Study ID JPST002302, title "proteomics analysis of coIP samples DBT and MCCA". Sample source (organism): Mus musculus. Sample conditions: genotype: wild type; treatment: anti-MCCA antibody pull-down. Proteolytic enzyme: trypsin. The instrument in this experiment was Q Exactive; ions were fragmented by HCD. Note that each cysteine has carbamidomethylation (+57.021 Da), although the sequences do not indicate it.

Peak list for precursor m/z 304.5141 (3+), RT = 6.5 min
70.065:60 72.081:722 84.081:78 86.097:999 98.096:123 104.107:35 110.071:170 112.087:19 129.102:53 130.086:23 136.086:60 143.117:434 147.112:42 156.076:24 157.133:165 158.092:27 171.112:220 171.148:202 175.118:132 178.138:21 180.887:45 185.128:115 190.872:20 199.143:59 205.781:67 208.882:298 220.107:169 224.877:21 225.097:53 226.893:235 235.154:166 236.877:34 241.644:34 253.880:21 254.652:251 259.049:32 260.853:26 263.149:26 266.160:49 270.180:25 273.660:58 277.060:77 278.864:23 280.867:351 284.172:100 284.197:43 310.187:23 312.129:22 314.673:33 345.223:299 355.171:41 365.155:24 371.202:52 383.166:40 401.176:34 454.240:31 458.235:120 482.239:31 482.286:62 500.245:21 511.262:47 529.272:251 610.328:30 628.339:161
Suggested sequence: LAVVASSHK
Certainty: 99%
Alternatives: none close
Chemical formula: C40H70N12O12; Calculated monoisotopic mass: 910.5236 Da; Precursor mass error: -3.4 ppm; Intensity explained: 59%; Protein: Myosin-11 (Myh11, O08638); Position in protein: 195-203; Stretches of unproven order: L1-A2
Annotation:
70.065 60 ?
72.081 722 imm. V
84.081 78 imm. K-NH3
86.097 999 imm. L/I
98.096 123 ?
104.107 35 ?
110.071 170 imm. H
112.087 19 ?
129.102 53 y1-H2O
130.086 23 y1-NH3
136.086 60 ?
143.117 434 int AV-CO
147.112 42 y1
156.076 24 ?
157.133 165 a2
158.092 27 ?
171.112 220 int AV
171.148 202 int VV-CO
175.118 132 ?
178.138 21 ?
180.887 45 ?
185.128 115 b2
190.872 20 ?
199.143 59 int VV
205.781 67 ?
208.882 298 ?
220.107 169 ?
224.877 21 ?
225.097 53 int SH
226.893 235 ?
235.154 166 ?
236.877 34 ?
241.644 34 ?
253.880 21 ?
254.652 251 ?
259.049 32 ?
260.853 26 ?
263.149 26 ?
266.160 49 y2-H2O
270.180 25 int AVV
273.660 58 ?
277.060 77 ?
278.864 23 ?
280.867 351 ?
284.172 100 y2
284.197 43 b3
310.187 23 ?
312.129 22 int SSH
314.673 33 y6++
345.223 299 ?
355.171 41 ?
365.155 24 ?
371.202 52 y3
383.166 40 int ASSH
401.176 34 ?
454.240 31 ?
458.235 120 y4
482.239 31 ?
482.286 62 ?
500.245 21 ?
511.262 47 y5-H2O
529.272 251 y5
610.328 30 y6-H2O
628.339 161 y6